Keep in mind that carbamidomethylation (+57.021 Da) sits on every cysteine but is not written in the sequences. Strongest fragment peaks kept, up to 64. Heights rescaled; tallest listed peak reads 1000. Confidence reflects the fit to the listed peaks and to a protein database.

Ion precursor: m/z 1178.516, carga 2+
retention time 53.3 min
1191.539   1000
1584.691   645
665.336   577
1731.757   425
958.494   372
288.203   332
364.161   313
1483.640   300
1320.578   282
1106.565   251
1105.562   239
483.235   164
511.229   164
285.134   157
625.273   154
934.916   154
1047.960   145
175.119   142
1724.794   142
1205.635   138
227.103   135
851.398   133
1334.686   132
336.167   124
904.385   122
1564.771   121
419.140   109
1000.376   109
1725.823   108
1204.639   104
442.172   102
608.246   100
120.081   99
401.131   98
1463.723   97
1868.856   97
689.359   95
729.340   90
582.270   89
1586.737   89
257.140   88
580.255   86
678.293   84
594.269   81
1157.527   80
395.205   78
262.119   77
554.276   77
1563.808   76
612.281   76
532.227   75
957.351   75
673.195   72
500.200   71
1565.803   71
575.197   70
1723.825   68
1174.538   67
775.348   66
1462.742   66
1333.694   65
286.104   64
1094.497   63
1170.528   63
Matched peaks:
175.119 y1
395.205 y3
665.336 y6
851.398 y8
1094.497 y10
1191.539 y11
1320.578 y12
1483.640 y13
1584.691 y14
1731.757 y15
934.916 y16++
1047.960 y18++
262.119 b2
625.273 b5
227.103 int. PE
257.140 int. HF-CO
285.134 int. HF
364.161 int. PEH
511.229 int. FPEH
612.281 int. PEHFT
120.081 imm F
Peptide: [+43.0058]-AFPEHFTYEPNEADAAQGYR (confidence 99%)
Modifications: carbamylation on the N-terminus | Calculated mass: 2355.0192 Da | Share of listed intensity explained: 52% | Bond coverage: 12 of 19 | Organism: Homo sapiens | Measured neutral mass: 2355.017 Da

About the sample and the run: Sample from Homo sapiens. The proteins underwent trypsin digestion. The data were collected using HCD fragmentation.